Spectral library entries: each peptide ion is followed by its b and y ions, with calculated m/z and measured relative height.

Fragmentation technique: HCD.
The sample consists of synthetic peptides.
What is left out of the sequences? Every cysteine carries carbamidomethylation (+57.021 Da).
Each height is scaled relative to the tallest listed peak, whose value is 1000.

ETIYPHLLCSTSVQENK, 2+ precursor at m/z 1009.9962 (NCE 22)
756.88 (1000) [y13²⁺]
838.41 (491) [y14²⁺]
1512.75 (387) [y13]
1052.47 (207) [y9]
1165.55 (204) [y10]
344.18 (173) [b3]
854.44 (153) [b7]
518.26 (101) [y4]
894.95 (81) [y15²⁺]
507.24 (77) [b4]
967.52 (73) [b8]
1278.64 (70) [y11]
708.35 (63) [y12²⁺]
261.16 (58) [y2]
1415.69 (52) [y12]
805.41 (51) [y7]
741.36 (50) [b6]

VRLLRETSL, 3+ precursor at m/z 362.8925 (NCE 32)
132.10 (1000) [y1]
434.77 (514) [b7²⁺]
319.73 (495) [b5²⁺]
384.25 (389) [b6²⁺]
478.29 (336) [b8²⁺]
256.18 (226) [b2]
482.34 (216) [b4]
369.26 (142) [b3]
219.13 (98) [y2]
868.54 (64) [b7]

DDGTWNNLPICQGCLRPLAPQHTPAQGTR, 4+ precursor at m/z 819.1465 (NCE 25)
786.74 (1000) [y21³⁺]
629.34 (299) [y6]
824.43 (280) [y22³⁺]
1179.60 (218) [y21²⁺]
1074.53 (193) [y19²⁺]
930.49 (156) [y17²⁺]
994.52 (120) [y18²⁺]
730.38 (111) [y7]
716.69 (105) [y19³⁺]
995.50 (94) [y9]
900.46 (92) [y24³⁺]
389.13 (91) [b4]
962.49 (86) [y25³⁺]
916.38 (81) [b8]
546.78 (74) [y10²⁺]
175.12 (74) [y1]
867.44 (61) [y8]
1092.55 (57) [y10]
687.37 (57) [y13²⁺]
288.08 (54) [b3]
231.06 (40) [b2]
803.30 (39) [b7]
575.21 (38) [b5]
754.38 (37) [y20³⁺]
765.42 (34) [y14²⁺]
434.23 (33) [y8²⁺]
862.44 (32) [y23³⁺]
663.35 (26) [y18³⁺]

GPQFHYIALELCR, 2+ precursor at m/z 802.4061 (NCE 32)
1037.54 (1000) [y8]
1174.60 (746) [y9]
874.48 (729) [y7]
761.40 (482) [y6]
1321.67 (295) [y10]
567.27 (281) [b5]
730.33 (241) [b6]
283.14 (222) [b3]
587.81 (172) [y9²⁺]
690.36 (166) [y5]
577.28 (122) [y4]
448.23 (118) [y3]
175.12 (113) [y1]
843.41 (111) [b7]
1449.73 (94) [y11]
155.08 (91) [b2]
430.21 (88) [b4]
773.90 (79) [y12²⁺]
914.45 (68) [b8]
661.34 (65) [y10²⁺]
1156.58 (54) [b10]
1027.54 (42) [b9]
335.15 (42) [y2]

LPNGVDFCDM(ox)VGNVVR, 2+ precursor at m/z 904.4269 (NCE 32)
1327.58 (1000) [y11]
847.88 (851) [y15²⁺]
544.32 (652) [y5]
1212.55 (570) [y10]
1065.48 (527) [y9]
175.12 (374) [y1]
382.21 (357) [b4]
1483.67 (289) [y13]
211.14 (286) [b2]
790.42 (279) [y7]
643.39 (265) [y6]
905.45 (264) [y8]
1597.71 (252) [y14]
274.19 (221) [y2]
596.30 (208) [b6]
481.28 (162) [b5]
1426.65 (150) [y12]
325.19 (141) [b3]
487.30 (128) [y4]
373.26 (123) [y3]
1018.43 (78) [b9]
533.24 (46) [y9²⁺]
799.36 (30) [y14²⁺]
743.37 (30) [b7]
606.78 (19) [y10²⁺]

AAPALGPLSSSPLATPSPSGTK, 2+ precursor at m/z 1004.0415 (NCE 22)
933.00 (1000) [y20²⁺]
424.26 (321) [b5]
481.28 (313) [b6]
673.35 (296) [y7]
1055.57 (196) [y11]
1583.83 (195) [y17]
774.40 (195) [y8]
792.42 (185) [y17²⁺]
1526.81 (183) [y16]
311.17 (167) [b4]
763.91 (126) [y16²⁺]
1229.64 (114) [y13]
1142.61 (110) [y12]
848.96 (108) [y18²⁺]
1316.67 (106) [y14]
1334.73 (95) [b15]
952.51 (92) [b11]
778.45 (91) [b9]
691.41 (88) [b8]
489.27 (78) [y5]
845.44 (64) [y9]
1233.68 (63) [b14]
865.48 (53) [b10]
240.13 (34) [b3]
1162.65 (30) [b13]
968.52 (27) [y21²⁺]
1696.91 (21) [y18]
147.11 (17) [y1]
576.30 (15) [y6]
1518.82 (12) [b17]
578.33 (11) [b7]
305.18 (11) [y3]

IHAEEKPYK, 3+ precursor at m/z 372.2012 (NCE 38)
310.18 (1000) [y2]
407.23 (838) [y3]
147.11 (708) [y1]
204.12 (287) [y3²⁺]
451.23 (124) [b4]
580.27 (71) [b5]
251.15 (51) [b2]
535.32 (40) [y4]
403.21 (14) [b7²⁺]

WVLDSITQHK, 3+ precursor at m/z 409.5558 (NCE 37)
284.17 (1000) [y2]
513.28 (636) [y4]
713.39 (166) [y6]
286.15 (151) [b2]
828.42 (146) [y7]
147.11 (142) [y1]
257.14 (130) [y4²⁺]
412.23 (112) [y3]
626.36 (56) [y5]
399.24 (38) [b3]
941.51 (29) [y8]

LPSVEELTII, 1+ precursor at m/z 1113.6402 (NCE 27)
655.33 (1000) [b6]
869.46 (591) [b8]
768.41 (586) [b7]
982.55 (399) [b9]
526.29 (253) [b5]
397.24 (101) [b4]
211.14 (48) [b2]
1000.56 (41) [y9]
298.18 (41) [b3]

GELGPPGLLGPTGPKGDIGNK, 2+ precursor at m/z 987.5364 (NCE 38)
1140.60 (1000) [y12]
431.26 (673) [y4]
318.18 (625) [y3]
885.48 (582) [y9]
1083.58 (538) [y11]
187.07 (473) [b2]
828.46 (449) [y8]
603.31 (414) [y6]
1253.68 (396) [y13]
809.45 (359) [y17²⁺]
1520.84 (358) [y16]
261.16 (347) [y2]
147.11 (314) [y1]
300.16 (211) [b3]
357.18 (185) [b4]
721.39 (160) [b8]
1423.79 (157) [y15]
551.28 (132) [b6]
454.23 (130) [b5]
546.29 (127) [y5]
986.53 (114) [y10]
608.30 (97) [b7]
760.93 (86) [y16²⁺]
1366.77 (86) [y14]
731.40 (80) [y7]
834.47 (57) [b9]
627.35 (56) [y13²⁺]

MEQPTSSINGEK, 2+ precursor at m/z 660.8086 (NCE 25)
932.47 (1000) [y9]
389.15 (376) [b3]
261.09 (224) [b2]
530.77 (97) [y10²⁺]
1060.53 (78) [y10]
466.74 (78) [y9²⁺]
734.37 (61) [y7]
835.42 (55) [y8]
647.34 (43) [y6]
447.22 (40) [y4]
333.18 (26) [y3]
147.11 (24) [y1]
560.30 (24) [y5]
418.21 (17) [y8²⁺]
1189.57 (15) [y11]
595.29 (12) [y11²⁺]
276.16 (11) [y2]
988.44 (11) [b9]